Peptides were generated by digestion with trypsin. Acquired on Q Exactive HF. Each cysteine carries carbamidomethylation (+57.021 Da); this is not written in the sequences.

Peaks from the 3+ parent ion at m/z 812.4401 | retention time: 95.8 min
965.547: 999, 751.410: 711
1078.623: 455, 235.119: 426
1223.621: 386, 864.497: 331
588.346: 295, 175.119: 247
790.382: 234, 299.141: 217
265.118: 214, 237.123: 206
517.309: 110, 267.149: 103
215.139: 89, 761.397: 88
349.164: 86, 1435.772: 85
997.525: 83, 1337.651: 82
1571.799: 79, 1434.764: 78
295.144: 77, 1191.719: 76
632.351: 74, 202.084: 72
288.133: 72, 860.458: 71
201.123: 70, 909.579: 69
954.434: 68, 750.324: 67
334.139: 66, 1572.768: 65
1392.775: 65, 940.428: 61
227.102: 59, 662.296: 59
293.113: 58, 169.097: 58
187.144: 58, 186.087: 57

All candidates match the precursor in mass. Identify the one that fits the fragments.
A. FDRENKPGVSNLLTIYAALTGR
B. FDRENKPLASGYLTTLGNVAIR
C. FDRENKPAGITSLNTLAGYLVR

A: FDRENKPGVSNLLTIYAALTGR.

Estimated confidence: very high
Peak assignments: y1 at 175.12, int. LT-CO at 187.14, int. SN at 202.08, int. LT at 215.14, y5 at 517.31, y6 at 588.35, b5 at 662.30, y7 at 751.41, b6 at 790.38, y8 at 864.50, y9 at 965.55, y10 at 1078.62, y11 at 1191.72, y13 at 1392.78, b14 at 1571.80